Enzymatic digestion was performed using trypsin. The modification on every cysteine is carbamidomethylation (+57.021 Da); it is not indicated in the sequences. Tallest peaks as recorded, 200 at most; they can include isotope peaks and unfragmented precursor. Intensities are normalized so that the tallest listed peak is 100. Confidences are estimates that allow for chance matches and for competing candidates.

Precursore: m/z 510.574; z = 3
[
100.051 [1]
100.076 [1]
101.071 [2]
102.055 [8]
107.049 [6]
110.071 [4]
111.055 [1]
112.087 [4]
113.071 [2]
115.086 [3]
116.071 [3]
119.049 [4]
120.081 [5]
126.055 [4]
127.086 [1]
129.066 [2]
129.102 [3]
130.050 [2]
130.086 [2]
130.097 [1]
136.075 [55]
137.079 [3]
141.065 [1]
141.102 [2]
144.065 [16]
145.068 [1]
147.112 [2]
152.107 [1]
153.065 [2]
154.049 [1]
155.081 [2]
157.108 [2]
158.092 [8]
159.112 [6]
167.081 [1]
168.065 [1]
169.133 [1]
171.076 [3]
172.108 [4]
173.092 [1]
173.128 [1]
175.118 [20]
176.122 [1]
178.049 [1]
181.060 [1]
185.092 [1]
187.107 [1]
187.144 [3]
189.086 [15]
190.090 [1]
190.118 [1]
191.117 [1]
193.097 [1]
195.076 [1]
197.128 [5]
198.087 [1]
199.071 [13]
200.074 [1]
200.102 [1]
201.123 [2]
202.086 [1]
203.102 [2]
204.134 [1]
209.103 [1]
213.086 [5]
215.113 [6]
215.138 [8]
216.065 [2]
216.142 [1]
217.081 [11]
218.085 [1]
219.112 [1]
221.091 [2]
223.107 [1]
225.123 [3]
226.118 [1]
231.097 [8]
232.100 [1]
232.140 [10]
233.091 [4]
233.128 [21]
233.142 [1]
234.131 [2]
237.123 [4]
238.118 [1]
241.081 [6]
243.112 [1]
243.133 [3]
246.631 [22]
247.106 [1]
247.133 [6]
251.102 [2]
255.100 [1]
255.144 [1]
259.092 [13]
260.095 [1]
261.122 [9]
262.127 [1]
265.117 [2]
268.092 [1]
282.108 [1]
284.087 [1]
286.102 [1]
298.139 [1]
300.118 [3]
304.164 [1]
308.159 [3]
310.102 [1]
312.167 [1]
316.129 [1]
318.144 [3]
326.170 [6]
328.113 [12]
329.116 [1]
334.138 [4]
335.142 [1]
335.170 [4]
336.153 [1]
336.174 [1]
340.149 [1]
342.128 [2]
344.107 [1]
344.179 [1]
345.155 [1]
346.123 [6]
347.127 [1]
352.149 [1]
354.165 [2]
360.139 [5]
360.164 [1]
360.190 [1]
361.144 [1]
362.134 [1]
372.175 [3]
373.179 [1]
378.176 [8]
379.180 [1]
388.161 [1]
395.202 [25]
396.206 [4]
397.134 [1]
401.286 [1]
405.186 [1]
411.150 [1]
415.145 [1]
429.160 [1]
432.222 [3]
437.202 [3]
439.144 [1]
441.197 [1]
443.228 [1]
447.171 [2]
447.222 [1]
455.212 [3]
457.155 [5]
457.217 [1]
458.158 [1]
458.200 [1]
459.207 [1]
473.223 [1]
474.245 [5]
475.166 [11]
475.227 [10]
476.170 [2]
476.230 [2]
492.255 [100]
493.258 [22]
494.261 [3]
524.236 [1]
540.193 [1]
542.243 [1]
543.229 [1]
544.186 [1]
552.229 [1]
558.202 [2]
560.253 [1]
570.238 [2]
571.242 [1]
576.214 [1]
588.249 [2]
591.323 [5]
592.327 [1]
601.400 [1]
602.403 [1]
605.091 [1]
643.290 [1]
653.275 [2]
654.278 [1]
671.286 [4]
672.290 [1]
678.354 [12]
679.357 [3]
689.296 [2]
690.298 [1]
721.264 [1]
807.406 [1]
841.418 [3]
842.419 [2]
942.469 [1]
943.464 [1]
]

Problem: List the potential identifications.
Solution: DTEELTYSVPYGR [0.99]

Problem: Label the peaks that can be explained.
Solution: 102.055 E immonium | 112.087 R-NH3 immonium | 136.075 Y immonium | 137.079 Y immonium+i | 157.108 y1-H2O | 158.092 y1-NH3 | 159.112 internal-SV-CO | 169.133 internal-VP-CO | 175.118 y1 | 176.122 y1+i | 187.107 internal-SV | 187.144 internal-LT-CO | 189.086 a2 | 190.090 a2+i | 193.097 internal-YG-CO | 197.128 internal-VP | 199.071 b2-H2O | 200.074 b2-H2O+i | 203.102 internal-TE-CO | 213.086 internal-TE-H2O | 215.113 y2-NH3 | 215.138 internal-LT | 216.142 internal-LT+i | 217.081 b2 | 218.085 b2+i | 221.091 internal-YG | 223.107 internal-YS-CO | 225.123 internal-EL-H2O | 231.097 internal-TE | 232.100 internal-TE+i | 232.140 y2 | 233.091 internal-YS-H2O | 233.128 internal-PY-CO | 233.142 y2+i | 234.131 internal-PY-CO+i | 237.123 internal-TY-CO | 238.118 y4-NH3(2+) | 241.081 internal-EE-H2O | 243.133 internal-EL | 246.631 y4(2+) | 247.106 internal-TY-H2O | 247.133 y4(2+)+i | 251.102 internal-YS | 259.092 internal-EE | 260.095 internal-EE+i | 261.122 internal-PY | 262.127 internal-PY+i | 265.117 internal-TY | 318.144 internal-PYG | 326.170 internal-ELT-H2O | 328.113 b3-H2O | 329.116 b3-H2O+i | 334.138 internal-TYS-H2O | 335.142 internal-TYS-H2O+i | 342.128 internal-TEE-H2O | 344.179 internal-ELT | 346.123 b3 | 347.127 b3+i | 352.149 internal-TYS | 354.165 internal-EEL-H2O | 360.139 internal-TEE | 360.190 internal-VPY | 361.144 internal-TEE+i | 372.175 internal-EEL | 373.179 internal-EEL+i | 378.176 y3-NH3 | 379.180 y3-NH3+i | 395.202 y3 | 396.206 y3+i | 447.171 a4 | 447.222 internal-YSVP | 457.155 b4-H2O | 458.158 b4-H2O+i | 473.223 internal-TEEL | 474.245 y4-H2O | 475.166 b4 | 475.227 y4-NH3 | 476.170 b4+i | 476.230 y4-NH3+i | 492.255 y4 | 493.258 y4+i | 494.261 y4+2i | 560.253 a5 | 570.238 b5-H2O | 571.242 b5-H2O+i | 588.249 b5 | 591.323 y5 | 592.327 y5+i | 671.286 b6-H2O | 672.290 b6-H2O+i | 678.354 y6 | 679.357 y6+i | 689.296 b6 | 690.298 b6+i | 841.418 y7 | 842.419 y7+i | 942.469 y8 | 943.464 y8+i

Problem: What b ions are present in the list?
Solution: b2, b3, b4, b5 and b6.

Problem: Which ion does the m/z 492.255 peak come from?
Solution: m/z 492.255 is identified as y4, representing the last 4 residues (PYGR), charge 1+.